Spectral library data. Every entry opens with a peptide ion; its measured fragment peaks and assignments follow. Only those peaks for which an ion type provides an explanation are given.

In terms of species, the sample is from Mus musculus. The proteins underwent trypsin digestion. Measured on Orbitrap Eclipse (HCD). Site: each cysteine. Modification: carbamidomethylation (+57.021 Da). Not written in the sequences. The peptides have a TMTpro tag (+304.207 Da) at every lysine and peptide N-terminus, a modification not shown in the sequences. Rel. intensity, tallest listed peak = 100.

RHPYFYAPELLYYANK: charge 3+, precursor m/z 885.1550
733.381: 100 (b(9)^2)
790.425: 60 (b(10)^2+i)
789.923: 57 (b(10)^2)
636.400: 54 (y(3))
620.334: 42 (b(7)^2)
799.463: 42 (y(4))
565.363: 40 (y(2))
846.967: 40 (b(11)^2+i)
962.526: 30 (y(5))
584.815: 29 (b(6)^2)
451.320: 29 (y(1))
1211.664: 28 (a(7))
1239.660: 28 (b(7))
846.465: 27 (b(11)^2)
136.076: 22 (immonium Y)
340.187: 20 (int. PEL)
503.283: 18 (b(5)^2)
227.103: 18 (int. PE)
1664.933: 15 (a(11)+i)
1465.755: 14 (b(9))
305.214: 14 (cleaved tag)
928.498: 12 (b(12)^2+i)
1168.623: 12 (b(6))
461.315: 11 (b(1))
1075.610: 11 (y(6))
1663.930: 10 (a(11))
1140.627: 10 (a(6))
299.139: 9 (int. YY-28)
581.348: 8 (b(2)-17)
429.749: 7 (b(4)^2)
668.861: 7 (b(8)^2)
598.374: 6 (b(2))
1437.760: 6 (a(9))
1005.561: 6 (b(5))
927.996: 6 (b(12)^2)
494.770: 6 (b(5)-17^2)
199.108: 6 (int. PE-28)
1691.925: 5 (b(11))
453.270: 5 (int. PELL)
576.302: 5 (b(6)-17^2)
1414.791: 5 (y(9))
1222.633: 4 (b(7)-17)
327.134: 4 (int. YY)
ID confidence: confident, 99%